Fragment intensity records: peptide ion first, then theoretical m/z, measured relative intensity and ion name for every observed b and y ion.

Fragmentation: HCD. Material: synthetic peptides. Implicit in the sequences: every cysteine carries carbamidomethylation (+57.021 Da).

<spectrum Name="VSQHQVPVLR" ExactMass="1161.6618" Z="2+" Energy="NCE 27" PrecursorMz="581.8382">
<moz>175.1190 187.1077 288.2030 315.1663 356.2292 424.7587 452.2252 484.3242 488.7880 532.3040 580.2838 583.3926 679.3522 711.4512 848.5101 875.4734 976.5687 988.5574</moz>
<rel_int>22 3 4 2 2 91 25 100 21 77 42 68 48 87 60 6 8 8</rel_int>
<ion>"y1" "b2" "y2" "b3" "y6 2+" "y7 2+" "b4" "y4" "y8 2+" "y9 2+" "b5" "y5" "b6" "y6" "y7" "b8" "y8" "b9"</ion>
</spectrum>

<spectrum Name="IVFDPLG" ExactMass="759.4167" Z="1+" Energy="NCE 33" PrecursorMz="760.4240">
<moz>189.1234 213.1598 286.1761 360.2282 401.2031 475.2551 548.2715 572.3079 685.3920</moz>
<rel_int>7 38 100 3 15 8 3 5 2</rel_int>
<ion>"y2" "b2" "y3" "b3" "y4" "b4" "y5" "b5" "b6"</ion>
</spectrum>

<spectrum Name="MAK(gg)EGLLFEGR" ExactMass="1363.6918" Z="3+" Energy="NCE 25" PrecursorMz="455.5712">
<moz>175.1190 203.0849 232.1404 254.6293 311.1714 361.1830 372.6891 429.2311 445.2228 508.2514 574.2654 581.8144 617.3329 621.3355 631.2868 734.4196 744.3709 791.4410 857.4550 920.4836</moz>
<rel_int>2 5 15 15 11 35 4 2 3 100 3 8 7 33 5 2 36 4 12 4</rel_int>
<ion>"y1" "b2" "y2" "y4 2+" "y5 2+" "y3" "b6 2+" "b7 2+" "b3" "y4" "b4" "y9 2+" "y10 2+" "y5" "b5" "y6" "b6" "y7" "b7" "y8"</ion>
</spectrum>

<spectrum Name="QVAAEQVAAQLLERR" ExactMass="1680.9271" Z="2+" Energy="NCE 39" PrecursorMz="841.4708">
<moz>175.1190 228.1343 299.1714 331.2201 370.2085 460.2627 478.7854 499.2511 528.3196 573.3467 592.3489 692.3888 727.9073 777.4415 885.5265 956.5636 1055.6320 1183.6906 1383.7703 1454.8074</moz>
<rel_int>100 65 40 25 15 9 6 25 10 6 25 10 16 16 10 25 10 9 7 13</rel_int>
<ion>"y1" "b2" "b3" "y2" "b4" "y3" "y8 2+" "b5" "y9 2+" "y4" "y10 2+" "y12 2+" "y13 2+" "y14 2+" "y7" "y8" "y9" "y10" "y12" "y13"</ion>
</spectrum>

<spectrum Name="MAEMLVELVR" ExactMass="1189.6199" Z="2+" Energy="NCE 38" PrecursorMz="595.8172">
<moz>175.1190 203.0849 274.1874 332.1275 387.2714 463.1679 516.3140 615.3824 728.4665 859.5070 988.5496 1059.5867</moz>
<rel_int>45 79 11 87 34 5 54 100 85 78 70 43</rel_int>
<ion>"y1" "b2" "y2" "b3" "y3" "b4" "y4" "y5" "y6" "y7" "y8" "y9"</ion>
</spectrum>

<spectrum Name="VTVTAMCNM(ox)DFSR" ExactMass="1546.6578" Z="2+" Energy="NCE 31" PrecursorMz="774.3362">
<moz>175.1190 201.1234 262.1510 300.1918 401.2395 409.2194 472.2766 473.1813 524.2463 538.7015 574.2201 624.7440 671.2817 785.3246 945.3553 1076.3958 1147.4329 1248.4806 1347.5490</moz>
<rel_int>19 100 24 6 17 43 6 13 20 20 3 7 12 38 77 84 61 60 17</rel_int>
<ion>"y1" "b2" "y2" "b3" "b4" "y3" "b5" "y7 2+" "y4" "y8 2+" "y9 2+" "y10 2+" "y5" "y6" "y7" "y8" "y9" "y10" "y11"</ion>
</spectrum>

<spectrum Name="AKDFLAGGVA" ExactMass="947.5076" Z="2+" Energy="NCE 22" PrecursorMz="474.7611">
<moz>189.1234 200.1394 246.1448 303.1663 315.1663 374.2034 380.7030 430.2372 462.2347 487.2875 575.3188 646.3559 703.3774 749.3828 760.3988 859.4672 877.4778</moz>
<rel_int>14 9 3 15 3 22 15 23 7 6 26 25 8 3 100 51 2</rel_int>
<ion>"y2" "b2" "y3" "y4" "b3" "y5" "b8 2+" "b9 2+" "b4" "y6" "b5" "b6" "b7" "y8" "b8" "b9" "y9"</ion>
</spectrum>

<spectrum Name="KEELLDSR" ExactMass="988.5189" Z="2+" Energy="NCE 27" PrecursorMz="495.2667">
<moz>175.1190 258.1448 262.1510 377.1779 387.1874 490.2620 500.2715 603.3461 613.3555 728.3825 732.3887 861.4312</moz>
<rel_int>2 5 100 7 4 12 4 13 3 39 37 45</rel_int>
<ion>"y1" "b2" "y2" "y3" "b3" "y4" "b4" "y5" "b5" "b6" "y6" "y7"</ion>
</spectrum>

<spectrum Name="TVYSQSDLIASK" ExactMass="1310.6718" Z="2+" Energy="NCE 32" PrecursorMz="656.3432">
<moz>147.1128 201.1234 234.1448 305.1819 364.1867 418.2660 431.2375 451.2187 474.7535 531.3501 556.2852 646.3770 666.3093 733.4091 781.3363 861.4677 948.4996 1111.5630</moz>
<rel_int>8 100 21 47 10 26 4 3 2 19 6 13 4 45 1 24 68 87</rel_int>
<ion>"y1" "b2" "y2" "y3" "b3" "y4" "y8 2+" "b4" "y9 2+" "y5" "y10 2+" "y6" "b6" "y7" "b7" "y8" "y9" "y10"</ion>
</spectrum>

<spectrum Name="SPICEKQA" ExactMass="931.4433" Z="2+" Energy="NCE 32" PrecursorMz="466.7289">
<moz>185.0921 218.1135 298.1761 346.2085 422.2051 423.2129 458.2068 475.2511 587.2494 635.2817 715.3444 748.3658 845.4186</moz>
<rel_int>85 21 20 35 8 75 23 19 17 100 16 46 7</rel_int>
<ion>"b2" "y2" "b3" "y3" "b7 2+" "y7 2+" "b4" "y4" "b5" "y5" "b6" "y6" "y7"</ion>
</spectrum>